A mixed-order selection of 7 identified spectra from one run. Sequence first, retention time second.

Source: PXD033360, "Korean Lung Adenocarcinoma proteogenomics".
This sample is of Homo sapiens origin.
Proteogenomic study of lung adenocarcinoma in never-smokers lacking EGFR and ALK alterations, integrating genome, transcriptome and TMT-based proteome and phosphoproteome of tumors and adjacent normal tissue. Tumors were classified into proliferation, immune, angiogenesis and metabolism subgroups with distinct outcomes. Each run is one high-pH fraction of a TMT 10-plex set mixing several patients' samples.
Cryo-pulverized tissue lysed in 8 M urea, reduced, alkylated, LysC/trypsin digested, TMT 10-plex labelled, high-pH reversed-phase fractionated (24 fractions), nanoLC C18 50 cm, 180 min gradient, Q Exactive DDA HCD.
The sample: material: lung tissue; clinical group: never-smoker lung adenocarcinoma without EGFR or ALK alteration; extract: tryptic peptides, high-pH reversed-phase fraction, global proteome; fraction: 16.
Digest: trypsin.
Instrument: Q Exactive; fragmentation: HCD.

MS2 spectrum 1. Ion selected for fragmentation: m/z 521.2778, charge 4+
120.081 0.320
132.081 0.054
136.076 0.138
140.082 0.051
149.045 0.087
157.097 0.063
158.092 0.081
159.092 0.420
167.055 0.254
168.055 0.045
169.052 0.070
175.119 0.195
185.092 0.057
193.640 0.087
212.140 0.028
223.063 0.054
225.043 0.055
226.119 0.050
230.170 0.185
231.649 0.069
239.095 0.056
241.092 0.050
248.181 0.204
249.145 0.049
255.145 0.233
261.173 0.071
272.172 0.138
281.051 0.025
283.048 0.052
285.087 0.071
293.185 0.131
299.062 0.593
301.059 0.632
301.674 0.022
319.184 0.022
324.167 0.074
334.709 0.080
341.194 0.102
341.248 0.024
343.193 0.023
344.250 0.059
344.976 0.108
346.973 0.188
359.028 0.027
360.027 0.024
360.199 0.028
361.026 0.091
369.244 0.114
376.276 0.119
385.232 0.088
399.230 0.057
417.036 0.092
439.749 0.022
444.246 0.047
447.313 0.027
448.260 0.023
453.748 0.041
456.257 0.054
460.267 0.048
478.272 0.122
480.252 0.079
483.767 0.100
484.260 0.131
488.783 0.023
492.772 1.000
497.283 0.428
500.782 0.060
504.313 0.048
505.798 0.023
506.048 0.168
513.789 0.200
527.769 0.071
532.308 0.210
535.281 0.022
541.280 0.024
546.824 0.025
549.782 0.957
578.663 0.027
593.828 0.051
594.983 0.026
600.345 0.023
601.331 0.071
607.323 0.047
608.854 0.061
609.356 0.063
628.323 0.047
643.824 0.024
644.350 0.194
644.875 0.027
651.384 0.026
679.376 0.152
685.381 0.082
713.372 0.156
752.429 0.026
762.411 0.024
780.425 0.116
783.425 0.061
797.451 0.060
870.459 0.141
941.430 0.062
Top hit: (+229.16)-RYFTWDPSRFPQPR
Confidence in the match: secure
Assignments: y(8) 2+ 492.772 | b(6) 2+ 549.782 | y(4) 497.283 | W immonium 159.092 | F immonium 120.081 | y(2)-NH3 255.145 | b(2)-NH3 532.308 | y(1) 175.119 | y(5) 644.350 | cleaved tag 230.170 | int(PSRFPQ) 713.372 | b(3)-NH3 679.376 | y(7)-NH3 870.459 | Y immonium 136.076 | y(2) 272.172 | y(8)-NH3 2+ 484.260 | b(4)-NH3 780.425 | int(PSR) 341.194 | y(8)-H2O 2+ 483.767 | b(1) 2+ 193.640 | y(1)-NH3 158.092 | b(9) 3+ 480.252 | int(PS-CO) 157.097 | y(6)-NH3 783.425 | b(4) 797.451 | b(4) 2+ 399.230 | int(PS) 185.092 | int(PQ) 226.119 | y(4) 2+ 249.145 | y(7) 2+ 444.246
RT: 140.6 min

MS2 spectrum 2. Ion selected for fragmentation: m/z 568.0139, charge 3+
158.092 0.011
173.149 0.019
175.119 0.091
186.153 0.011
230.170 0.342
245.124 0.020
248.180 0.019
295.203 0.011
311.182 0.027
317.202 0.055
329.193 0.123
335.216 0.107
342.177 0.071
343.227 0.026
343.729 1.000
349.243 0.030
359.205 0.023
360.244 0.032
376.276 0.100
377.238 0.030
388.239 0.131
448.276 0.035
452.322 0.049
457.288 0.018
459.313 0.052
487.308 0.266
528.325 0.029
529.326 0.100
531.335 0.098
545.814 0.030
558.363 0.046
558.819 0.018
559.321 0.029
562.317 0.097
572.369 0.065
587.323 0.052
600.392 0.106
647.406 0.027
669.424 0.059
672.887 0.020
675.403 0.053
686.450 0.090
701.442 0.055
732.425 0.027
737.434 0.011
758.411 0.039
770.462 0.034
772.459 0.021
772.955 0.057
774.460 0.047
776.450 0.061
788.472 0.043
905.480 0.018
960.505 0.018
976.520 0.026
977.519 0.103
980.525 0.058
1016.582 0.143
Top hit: (+229.16)-SAVITSLDPGRK(+229.16)
Confidence in the match: secure
Assignments: y(4) 2+ 343.729 | cleaved tag 230.170 | b(3) 487.308 | b(8) 1016.582 | b(2) 388.239 | y(4)-NH3 2+ 335.216 | b(4) 600.392 | y(1) 376.276 | y(4) 686.450 | y(3)-NH3 572.369 | y(4)-NH3 669.424 | b(5) 701.442 | b(1) 317.202 | a(3) 459.313 | b(6) 788.472 | b(6)-H2O 770.462 | a(2) 360.244 | int(PGR) 311.182 | y(3) 2+ 295.203
RT: 124.7 min

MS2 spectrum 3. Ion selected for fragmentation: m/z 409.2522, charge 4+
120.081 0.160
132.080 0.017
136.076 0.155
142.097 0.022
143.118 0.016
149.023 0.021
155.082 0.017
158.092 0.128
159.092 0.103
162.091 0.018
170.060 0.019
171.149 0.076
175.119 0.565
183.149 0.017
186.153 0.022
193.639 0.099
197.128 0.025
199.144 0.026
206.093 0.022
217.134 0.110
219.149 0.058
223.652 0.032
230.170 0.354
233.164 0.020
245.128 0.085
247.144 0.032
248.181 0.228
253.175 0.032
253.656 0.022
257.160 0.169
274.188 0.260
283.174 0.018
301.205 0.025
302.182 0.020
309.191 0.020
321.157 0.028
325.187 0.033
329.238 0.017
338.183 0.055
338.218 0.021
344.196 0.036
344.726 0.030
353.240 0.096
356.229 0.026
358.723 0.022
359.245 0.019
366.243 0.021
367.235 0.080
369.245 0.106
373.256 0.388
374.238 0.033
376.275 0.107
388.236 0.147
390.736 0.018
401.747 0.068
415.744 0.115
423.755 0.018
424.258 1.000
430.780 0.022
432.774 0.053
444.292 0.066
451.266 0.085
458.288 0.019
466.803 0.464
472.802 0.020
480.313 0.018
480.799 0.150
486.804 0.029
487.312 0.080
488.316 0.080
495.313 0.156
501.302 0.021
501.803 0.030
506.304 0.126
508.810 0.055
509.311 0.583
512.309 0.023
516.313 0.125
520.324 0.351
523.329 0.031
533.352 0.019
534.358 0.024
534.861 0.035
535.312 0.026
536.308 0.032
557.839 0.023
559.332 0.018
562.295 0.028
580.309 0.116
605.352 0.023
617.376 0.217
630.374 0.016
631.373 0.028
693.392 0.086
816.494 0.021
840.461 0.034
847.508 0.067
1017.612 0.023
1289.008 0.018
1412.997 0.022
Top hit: (+229.16)-HRPLNLGPFVVR
Confidence in the match: secure
Assignments: b(5) 2+ 424.258 | b(7) 2+ 509.311 | y(1) 175.119 | y(3) 373.256 | cleaved tag 230.170 | y(4) 520.324 | y(2) 274.188 | y(5) 617.376 | y(2)-NH3 257.160 | F immonium 120.081 | b(6) 2+ 480.799 | y(1)-NH3 158.092 | b(2)-NH3 506.304 | b(5)-NH3 2+ 415.744 | int(PF-CO) 217.134 | int(PF) 245.128 | y(8) 2+ 451.266 | int(VV-CO) 171.149 | b(5) 847.508 | int(FV-CO) 219.149 | int(PFV) 344.196 | int(PLN) 325.187 | int(FV) 247.144 | b(2) 523.329 | b(9) 2+ 631.373 | int(VV) 199.144 | y(3)-NH3 356.229 | b(8) 2+ 557.839 | b(7) 1017.612 | b(4)-NH3 2+ 358.723 | b(2)-NH3 2+ 253.656 | y(5) 2+ 309.191 | b(3)-NH3 2+ 302.182 | b(5) 3+ 283.174 | int(GP) 155.082
RT: 123.6 min

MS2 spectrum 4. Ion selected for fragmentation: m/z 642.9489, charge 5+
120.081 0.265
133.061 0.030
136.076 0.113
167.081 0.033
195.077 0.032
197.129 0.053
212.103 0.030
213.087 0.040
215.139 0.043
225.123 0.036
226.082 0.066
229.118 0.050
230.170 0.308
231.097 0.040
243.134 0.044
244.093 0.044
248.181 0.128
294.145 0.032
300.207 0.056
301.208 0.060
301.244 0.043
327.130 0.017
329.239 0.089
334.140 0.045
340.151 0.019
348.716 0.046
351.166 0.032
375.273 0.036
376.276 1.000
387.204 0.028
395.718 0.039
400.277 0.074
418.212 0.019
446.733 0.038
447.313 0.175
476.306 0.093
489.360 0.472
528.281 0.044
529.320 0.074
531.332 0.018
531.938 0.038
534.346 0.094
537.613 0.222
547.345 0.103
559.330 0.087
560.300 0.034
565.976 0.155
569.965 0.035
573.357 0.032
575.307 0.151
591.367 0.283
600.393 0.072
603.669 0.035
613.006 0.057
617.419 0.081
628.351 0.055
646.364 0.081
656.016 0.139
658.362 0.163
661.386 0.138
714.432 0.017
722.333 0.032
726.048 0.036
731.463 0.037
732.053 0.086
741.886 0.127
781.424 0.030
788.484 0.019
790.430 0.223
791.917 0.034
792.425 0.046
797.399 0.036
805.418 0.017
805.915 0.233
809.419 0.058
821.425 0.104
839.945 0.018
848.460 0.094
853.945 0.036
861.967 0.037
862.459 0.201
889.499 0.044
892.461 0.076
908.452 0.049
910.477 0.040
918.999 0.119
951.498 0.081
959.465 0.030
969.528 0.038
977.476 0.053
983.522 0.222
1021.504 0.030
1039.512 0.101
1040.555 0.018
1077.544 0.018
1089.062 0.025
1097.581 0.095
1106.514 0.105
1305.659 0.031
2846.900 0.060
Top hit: (+229.16)-VFANEVNAHRDQIIELDQTGNQLK(+229.16)
Confidence in the match: secure
Assignments: y(1) 376.276 | y(2) 489.360 | cleaved tag 230.170 | F immonium 120.081 | b(12) 2+ 805.915 | b(5) 790.430 | b(15) 2+ 983.522 | b(12) 3+ 537.613 | b(13) 2+ 862.459 | b(13) 3+ 575.307 | b(15) 3+ 656.016 | b(4) 661.386 | b(11) 2+ 741.886 | b(14) 2+ 918.999 | b(3) 547.345 | b(17) 2+ 1097.581 | b(2) 476.306 | b(1) 329.239 | b(17) 3+ 732.053 | y(3) 617.419 | y(3)-NH3 600.393 | int(NE-H2O) 226.082 | b(14) 3+ 613.006 | int(EV) 229.118 | int(IE) 243.134 | b(6) 889.499 | int(NE) 244.093 | a(1) 301.244 | int(IE-CO) 215.139 | y(4) 731.463 | b(12)-NH3 2+ 797.399 | int(IE-H2O) 225.123 | b(13)-NH3 2+ 853.945 | b(17)-NH3 2+ 1089.062 | y(5) 788.484 | y(4)-NH3 714.432
RT: 148.6 min

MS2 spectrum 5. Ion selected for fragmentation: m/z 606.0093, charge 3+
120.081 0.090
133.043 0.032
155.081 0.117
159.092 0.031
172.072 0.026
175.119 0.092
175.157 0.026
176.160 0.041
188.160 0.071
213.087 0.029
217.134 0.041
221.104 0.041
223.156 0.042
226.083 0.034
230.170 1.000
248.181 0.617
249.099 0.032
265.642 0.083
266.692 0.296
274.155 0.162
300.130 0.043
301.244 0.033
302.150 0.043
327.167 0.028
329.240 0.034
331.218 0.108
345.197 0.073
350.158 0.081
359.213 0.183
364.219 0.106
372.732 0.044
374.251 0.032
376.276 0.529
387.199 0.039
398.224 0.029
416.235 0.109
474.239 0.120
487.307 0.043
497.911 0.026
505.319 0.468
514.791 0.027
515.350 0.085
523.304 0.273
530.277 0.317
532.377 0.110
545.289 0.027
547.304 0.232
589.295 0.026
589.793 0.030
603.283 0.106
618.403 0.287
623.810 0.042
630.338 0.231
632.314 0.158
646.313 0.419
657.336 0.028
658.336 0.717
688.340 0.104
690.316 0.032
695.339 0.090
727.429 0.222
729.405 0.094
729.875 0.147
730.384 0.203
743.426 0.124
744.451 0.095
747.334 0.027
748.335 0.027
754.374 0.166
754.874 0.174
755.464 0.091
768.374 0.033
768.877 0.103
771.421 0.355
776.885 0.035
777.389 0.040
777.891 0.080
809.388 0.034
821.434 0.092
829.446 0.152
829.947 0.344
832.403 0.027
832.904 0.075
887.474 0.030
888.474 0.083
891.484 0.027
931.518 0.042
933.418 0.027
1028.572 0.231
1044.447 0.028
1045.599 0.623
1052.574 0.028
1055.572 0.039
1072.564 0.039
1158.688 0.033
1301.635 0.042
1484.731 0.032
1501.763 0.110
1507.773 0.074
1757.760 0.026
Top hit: (+229.16)-EGNQIPGFPDRK(+229.16)
Confidence in the match: secure
Assignments: cleaved tag 230.170 | b(4) 658.336 | y(7) 1045.599 | y(1) 376.276 | b(5) 771.421 | b(3) 530.277 | y(2) 2+ 266.692 | y(7) 2+ 523.304 | y(7)-NH3 1028.572 | a(4) 630.338 | y(4)-NH3 727.429 | b(1) 359.213 | a(5) 743.426 | y(2) 532.377 | b(2) 416.235 | a(1) 331.218 | y(4)-NH3 2+ 364.219 | y(4) 744.451 | y(11) 2+ 729.405 | F immonium 120.081 | y(2)-NH3 515.350 | y(4) 2+ 372.732 | int(PGF) 302.150 | int(GNQ) 300.130 | y(6)-NH3 931.518 | b(8) 1072.564 | y(8) 1158.688 | b(2)-H2O 398.224 | y(7)-NH3 2+ 514.791
RT: 121.3 min

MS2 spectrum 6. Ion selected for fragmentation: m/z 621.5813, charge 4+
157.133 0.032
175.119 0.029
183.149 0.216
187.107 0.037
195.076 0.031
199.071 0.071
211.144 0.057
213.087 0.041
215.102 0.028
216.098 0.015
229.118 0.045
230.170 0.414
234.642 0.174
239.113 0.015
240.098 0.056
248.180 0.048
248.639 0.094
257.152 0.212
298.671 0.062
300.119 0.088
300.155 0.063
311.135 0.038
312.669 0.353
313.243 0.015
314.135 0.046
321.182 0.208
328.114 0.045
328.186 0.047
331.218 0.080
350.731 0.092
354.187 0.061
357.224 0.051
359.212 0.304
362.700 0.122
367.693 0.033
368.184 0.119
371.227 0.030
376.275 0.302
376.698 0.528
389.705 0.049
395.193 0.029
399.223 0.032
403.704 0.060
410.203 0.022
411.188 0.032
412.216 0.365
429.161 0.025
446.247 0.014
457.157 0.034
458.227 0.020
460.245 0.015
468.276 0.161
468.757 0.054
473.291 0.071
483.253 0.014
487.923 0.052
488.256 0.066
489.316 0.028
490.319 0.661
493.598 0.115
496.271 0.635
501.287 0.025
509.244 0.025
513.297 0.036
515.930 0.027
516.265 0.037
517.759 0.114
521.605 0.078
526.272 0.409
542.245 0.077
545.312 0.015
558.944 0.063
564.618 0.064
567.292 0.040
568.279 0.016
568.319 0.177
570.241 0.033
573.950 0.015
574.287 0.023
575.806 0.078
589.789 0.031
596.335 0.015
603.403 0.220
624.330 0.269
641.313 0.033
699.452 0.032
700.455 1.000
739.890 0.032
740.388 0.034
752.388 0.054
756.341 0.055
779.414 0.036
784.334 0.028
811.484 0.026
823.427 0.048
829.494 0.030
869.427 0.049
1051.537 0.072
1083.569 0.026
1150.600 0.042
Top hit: (+229.16)-EHQQALDVLDM(+15.99)EEPINK(+229.16)
Confidence in the match: probable
Assignments: y(4) 700.455 | y(2) 490.319 | b(2) 496.271 | b(4) 2+ 376.698 | cleaved tag 230.170 | b(7) 2+ 526.272 | b(5) 2+ 412.216 | b(3) 2+ 312.669 | b(1) 359.212 | y(1) 376.275 | b(3) 624.330 | y(3) 603.403 | int(PI-CO) 183.149 | a(2) 468.276 | b(4)-NH3 2+ 368.184 | b(7)-NH3 2+ 517.759 | b(2) 2+ 248.639 | y(4) 2+ 350.731 | a(1) 331.218 | b(8) 2+ 575.806 | b(7) 1051.537 | y(2)-NH3 473.291 | int(ALD) 300.155 | b(5)-NH3 2+ 403.704 | int(PI) 211.144 | b(6) 2+ 468.757 | b(4) 752.388 | b(5) 823.427 | int(LDV) 328.186 | int(LD) 229.118 | b(8) 1150.600 | b(8)-NH3 2+ 567.292 | int(DV-CO) 187.107 | b(4)-H2O 2+ 367.693 | int(ALDV) 399.223 | y(5) 829.494 | int(DV) 215.102 | y(5)-H2O 811.484 | a(3) 596.335 | b(6)-NH3 2+ 460.245
RT: 126.2 min

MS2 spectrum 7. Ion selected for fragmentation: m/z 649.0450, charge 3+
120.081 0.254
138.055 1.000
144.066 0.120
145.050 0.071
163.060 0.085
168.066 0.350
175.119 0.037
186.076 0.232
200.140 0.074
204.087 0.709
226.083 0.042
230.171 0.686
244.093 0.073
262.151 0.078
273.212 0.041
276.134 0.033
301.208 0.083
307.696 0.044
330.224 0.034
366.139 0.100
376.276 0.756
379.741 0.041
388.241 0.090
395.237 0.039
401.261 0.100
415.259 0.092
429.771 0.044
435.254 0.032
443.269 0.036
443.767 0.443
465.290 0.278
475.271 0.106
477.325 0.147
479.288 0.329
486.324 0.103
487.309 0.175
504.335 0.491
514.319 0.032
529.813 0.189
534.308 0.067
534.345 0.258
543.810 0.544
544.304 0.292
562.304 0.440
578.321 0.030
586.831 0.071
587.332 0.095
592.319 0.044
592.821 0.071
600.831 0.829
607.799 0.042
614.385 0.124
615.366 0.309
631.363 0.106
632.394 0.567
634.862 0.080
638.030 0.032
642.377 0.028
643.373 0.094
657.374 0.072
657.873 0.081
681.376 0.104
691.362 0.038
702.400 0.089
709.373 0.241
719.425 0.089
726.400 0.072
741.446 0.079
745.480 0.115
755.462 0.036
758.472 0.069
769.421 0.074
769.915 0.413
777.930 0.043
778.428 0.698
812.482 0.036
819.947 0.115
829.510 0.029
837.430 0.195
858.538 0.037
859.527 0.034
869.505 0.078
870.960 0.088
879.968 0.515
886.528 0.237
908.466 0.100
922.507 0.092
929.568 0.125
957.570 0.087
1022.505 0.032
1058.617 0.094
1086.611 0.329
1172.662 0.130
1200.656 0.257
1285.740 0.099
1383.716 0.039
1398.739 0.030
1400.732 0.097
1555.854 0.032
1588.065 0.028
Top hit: (+229.16)-RTVTAAGAENIQQK(+229.16)
Confidence in the match: secure
Assignments: b(10) 2+ 600.831 | y(1) 376.276 | cleaved tag 230.171 | y(3) 632.394 | b(9) 2+ 543.810 | y(2) 504.335 | b(7) 2+ 443.767 | b(8) 2+ 479.288 | b(9) 1086.611 | y(3)-NH3 615.366 | b(10) 1200.656 | b(7) 886.528 | a(10) 1172.662 | a(8) 929.568 | y(3)-H2O 614.385 | y(4) 745.480 | y(2)-H2O 486.324 | a(9) 1058.617 | parent-NH3 3+ 643.373 | b(6) 2+ 415.259 | b(8) 957.570 | b(11) 2+ isotope 657.873 | b(5)-NH3 741.446 | b(7)-NH3 869.505 | b(11) 2+ 657.374 | b(5) 758.472 | b(10)-NH3 2+ 592.319 | b(5) 2+ 379.741 | a(7) 858.538 | b(6)-NH3 812.482 | y(5) 859.527 | b(7)-NH3 2+ 435.254 | b(6) 829.510
RT: 94.0 min